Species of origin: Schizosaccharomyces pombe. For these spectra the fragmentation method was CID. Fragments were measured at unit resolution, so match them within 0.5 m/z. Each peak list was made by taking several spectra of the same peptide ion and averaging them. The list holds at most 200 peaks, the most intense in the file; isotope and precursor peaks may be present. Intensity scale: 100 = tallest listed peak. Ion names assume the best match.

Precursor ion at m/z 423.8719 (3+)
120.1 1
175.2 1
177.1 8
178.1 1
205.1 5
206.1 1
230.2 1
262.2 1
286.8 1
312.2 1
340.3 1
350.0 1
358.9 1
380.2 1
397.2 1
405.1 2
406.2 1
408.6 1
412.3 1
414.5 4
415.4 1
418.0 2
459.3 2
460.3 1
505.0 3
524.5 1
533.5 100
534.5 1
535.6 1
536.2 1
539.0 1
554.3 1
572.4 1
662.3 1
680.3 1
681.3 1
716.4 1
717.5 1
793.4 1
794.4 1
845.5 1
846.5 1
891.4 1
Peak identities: 177.1 a2, 205.1 b2, 414.5 y7-H2O^2, 418.0 p-H2O^3, 505.0 y8^2, 533.5 y9^2
Suggested sequence: GFGYEGSIFHR
Estimated confidence: 90%
Could also be: nothing close
Modified residues: none
Monoisotopic mass: 1268.5938 Da
Matched intensity: 88%
Cleavages seen: 2 of 10
Protein match: Peptidyl-prolyl cis-trans isomerase B (cyp4, O94273)
Residues: 68-78